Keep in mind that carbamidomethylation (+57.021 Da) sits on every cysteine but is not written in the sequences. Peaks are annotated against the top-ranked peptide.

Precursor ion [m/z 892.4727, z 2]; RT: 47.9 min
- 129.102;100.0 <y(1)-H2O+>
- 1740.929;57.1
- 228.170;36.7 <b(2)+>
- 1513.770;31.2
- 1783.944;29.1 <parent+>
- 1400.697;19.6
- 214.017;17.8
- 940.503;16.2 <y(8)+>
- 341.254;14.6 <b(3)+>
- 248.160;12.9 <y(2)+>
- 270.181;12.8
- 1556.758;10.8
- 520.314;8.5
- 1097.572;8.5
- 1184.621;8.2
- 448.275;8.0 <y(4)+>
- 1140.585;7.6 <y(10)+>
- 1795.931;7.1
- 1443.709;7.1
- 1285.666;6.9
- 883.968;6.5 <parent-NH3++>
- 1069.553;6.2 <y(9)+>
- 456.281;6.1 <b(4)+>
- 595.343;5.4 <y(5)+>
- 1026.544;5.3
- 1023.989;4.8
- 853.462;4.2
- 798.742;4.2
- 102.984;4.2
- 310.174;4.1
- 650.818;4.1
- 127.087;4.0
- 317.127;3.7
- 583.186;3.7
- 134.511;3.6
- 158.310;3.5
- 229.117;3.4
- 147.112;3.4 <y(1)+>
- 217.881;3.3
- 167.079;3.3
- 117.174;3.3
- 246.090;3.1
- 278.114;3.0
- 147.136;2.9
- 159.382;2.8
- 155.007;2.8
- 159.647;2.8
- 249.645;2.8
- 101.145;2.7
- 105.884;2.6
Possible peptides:
- VKIDTSAESSK(carb)FSLTK, 0.90
Modified residues: carbamylation on K11; Calculated monoisotopic mass: 1782.9363 Da; Intensity explained: 47%; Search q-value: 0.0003; From protein: Titin (Ttn, A2ASS6); Protein positions: 20039-20054

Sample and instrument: Derived from Mus musculus. Experimental condition: genotype: PABPN1 knockdown (shRNA); extract: acetyl-lysine peptide enrichment. The protease here was trypsin. The peptides were measured on Q Exactive.